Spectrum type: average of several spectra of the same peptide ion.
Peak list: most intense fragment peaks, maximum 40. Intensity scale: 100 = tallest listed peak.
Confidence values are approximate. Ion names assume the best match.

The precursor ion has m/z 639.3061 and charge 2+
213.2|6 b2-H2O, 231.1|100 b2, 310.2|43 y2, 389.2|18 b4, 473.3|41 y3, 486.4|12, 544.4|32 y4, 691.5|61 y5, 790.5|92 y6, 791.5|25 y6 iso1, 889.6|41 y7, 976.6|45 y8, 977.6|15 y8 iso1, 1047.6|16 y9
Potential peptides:
1. DDASVVFAYYK 0.99
Chemical formula: C60H84N12O19 | Matched intensity: 98% | Order not fixed by the main ion series: Y10-K11

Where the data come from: The material is from Zea mays. The data were collected using HCD fragmentation. The fragment scans are low resolution (about ±0.5 m/z).